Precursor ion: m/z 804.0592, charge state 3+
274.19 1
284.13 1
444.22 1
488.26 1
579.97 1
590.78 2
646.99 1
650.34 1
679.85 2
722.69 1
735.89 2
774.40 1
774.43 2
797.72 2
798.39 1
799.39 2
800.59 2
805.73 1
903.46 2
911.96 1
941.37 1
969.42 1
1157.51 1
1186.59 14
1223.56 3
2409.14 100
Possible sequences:
#1 LMDIDSEHLGIPDAEYHSIVR, probability 90%
Elemental formula: C105H164N28O35S | Calculated monoisotopic mass: 2409.1635 Da | Precursor mass error: -3.2 ppm | Share of listed intensity explained: 16% | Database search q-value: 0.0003 | Measured neutral mass: 2409.156 Da
Interpreted peaks: 274.19 y2, 774.43 y6, 903.46 y7, 1186.59 y10, 650.34 y11(2+), 911.96 y16(2+), 722.69 y19(3+), 798.39 precursor-NH3(3+)

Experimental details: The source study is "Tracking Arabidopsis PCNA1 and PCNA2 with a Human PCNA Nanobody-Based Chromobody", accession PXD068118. The origin of the sample is Arabidopsis thaliana. Cleavage enzyme: trypsin. Run on timsTOF Pro 2.